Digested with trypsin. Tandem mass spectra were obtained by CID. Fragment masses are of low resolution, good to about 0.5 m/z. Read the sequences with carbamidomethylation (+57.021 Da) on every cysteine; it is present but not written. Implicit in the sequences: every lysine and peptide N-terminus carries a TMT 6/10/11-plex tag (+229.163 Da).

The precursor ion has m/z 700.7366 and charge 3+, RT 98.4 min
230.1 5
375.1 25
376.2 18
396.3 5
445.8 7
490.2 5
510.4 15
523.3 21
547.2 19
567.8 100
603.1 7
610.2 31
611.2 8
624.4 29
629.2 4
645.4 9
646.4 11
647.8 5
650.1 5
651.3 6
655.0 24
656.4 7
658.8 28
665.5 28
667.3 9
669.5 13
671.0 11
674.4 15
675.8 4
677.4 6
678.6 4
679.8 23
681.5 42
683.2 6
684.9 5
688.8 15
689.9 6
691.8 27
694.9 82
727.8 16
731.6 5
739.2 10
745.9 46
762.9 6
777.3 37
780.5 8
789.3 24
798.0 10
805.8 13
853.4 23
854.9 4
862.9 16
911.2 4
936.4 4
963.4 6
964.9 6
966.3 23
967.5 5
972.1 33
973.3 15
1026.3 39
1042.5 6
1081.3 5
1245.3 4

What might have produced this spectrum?
1) KGFVEDLNESFK (confidence 99%)

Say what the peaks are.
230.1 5 ?
375.1 25 ?
376.2 18 y(1)
396.3 5 b(3)^2
445.8 7 b(4)^2
490.2 5 ?
510.4 15 b(5)^2
523.3 21 y(2)
547.2 19 ?
567.8 100 b(6)^2
603.1 7 ?
610.2 31 y(3)
611.2 8 y(3) M+1
624.4 29 b(7)^2
629.2 4 ?
645.4 9 ?
646.4 11 y(9)-H2O^2
647.8 5 ?
650.1 5 ?
651.3 6 ?
655.0 24 ?
656.4 7 ?
658.8 28 ?
665.5 28 ?
667.3 9 ?
669.5 13 ?
671.0 11 ?
674.4 15 ?
675.8 4 ?
677.4 6 ?
678.6 4 ?
679.8 23 ?
681.5 42 b(8)^2
683.2 6 ?
684.9 5 ?
688.8 15 ?
689.9 6 ?
691.8 27 ?
694.9 82 precursor-H2O^3
727.8 16 ?
731.6 5 ?
739.2 10 ?
745.9 46 b(9)^2
762.9 6 ?
777.3 37 ?
780.5 8 b(10)-H2O^2
789.3 24 b(10)^2
798.0 10 ?
805.8 13 ?
853.4 23 y(5)
854.9 4 ?
862.9 16 b(11)^2
911.2 4 ?
936.4 4 ?
963.4 6 ?
964.9 6 ?
966.3 23 ?
967.5 5 ?
972.1 33 ?
973.3 15 ?
1026.3 39 ?
1042.5 6 ?
1081.3 5 ?
1245.3 4 ?

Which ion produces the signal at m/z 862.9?
The signal at m/z 862.9 is annotated b(11)^2: the first 11 residues (KGFVEDLNESF), charge 2+.

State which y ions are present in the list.
y1, y2, y3 and y5.

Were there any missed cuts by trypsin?
1 altogether: after K1.